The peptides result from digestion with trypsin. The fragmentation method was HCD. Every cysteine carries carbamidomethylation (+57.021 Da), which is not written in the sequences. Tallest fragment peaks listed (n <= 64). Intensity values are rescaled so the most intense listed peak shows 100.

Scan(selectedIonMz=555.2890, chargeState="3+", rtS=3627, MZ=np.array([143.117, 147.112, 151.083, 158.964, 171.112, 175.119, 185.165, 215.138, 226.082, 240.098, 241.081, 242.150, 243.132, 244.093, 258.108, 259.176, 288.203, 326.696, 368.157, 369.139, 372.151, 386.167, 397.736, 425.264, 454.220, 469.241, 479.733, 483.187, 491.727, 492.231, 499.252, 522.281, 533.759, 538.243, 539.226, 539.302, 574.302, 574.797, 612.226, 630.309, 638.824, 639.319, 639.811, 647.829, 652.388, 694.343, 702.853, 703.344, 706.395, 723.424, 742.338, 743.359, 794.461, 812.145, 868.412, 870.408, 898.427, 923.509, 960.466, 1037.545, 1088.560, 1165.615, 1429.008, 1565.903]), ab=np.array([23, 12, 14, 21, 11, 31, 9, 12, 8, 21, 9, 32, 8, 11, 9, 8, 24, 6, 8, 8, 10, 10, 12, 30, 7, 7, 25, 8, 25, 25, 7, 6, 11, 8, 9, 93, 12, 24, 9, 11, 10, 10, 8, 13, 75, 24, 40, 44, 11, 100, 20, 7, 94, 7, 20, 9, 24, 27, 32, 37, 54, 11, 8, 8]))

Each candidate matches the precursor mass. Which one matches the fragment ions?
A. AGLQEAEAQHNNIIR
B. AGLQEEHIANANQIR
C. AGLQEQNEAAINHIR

(C)
Matched b and y ion counts: 7 for A, 6 for B and 15 for C.

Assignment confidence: very high, 99%
Ion assignments:
m/z 143.117: GL-28 internal
m/z 171.112: GL internal
m/z 175.119: y1
m/z 226.082: NE-18 internal
m/z 240.098: QE-18 internal
m/z 242.150: b3
m/z 244.093: NE internal
m/z 258.108: QE internal
m/z 288.203: y2
m/z 326.696: y5^2
m/z 368.157: QEQ-18 internal
m/z 372.151: EQN internal
m/z 386.167: QEQ internal
m/z 397.736: y7^2
m/z 425.264: y3
m/z 499.252: b5
m/z 522.281: y4-17
m/z 539.302: y4
m/z 574.302: y10-18^2
m/z 574.797: y10-17^2
m/z 638.824: y11-18^2
m/z 639.319: y11-17^2
m/z 647.829: y11^2
m/z 652.388: y5
m/z 702.853: y12-18^2
m/z 703.344: y12-17^2
m/z 706.395: y6-17
m/z 723.424: y6
m/z 794.461: y7
m/z 923.509: y8
m/z 1037.545: y9
m/z 1165.615: y10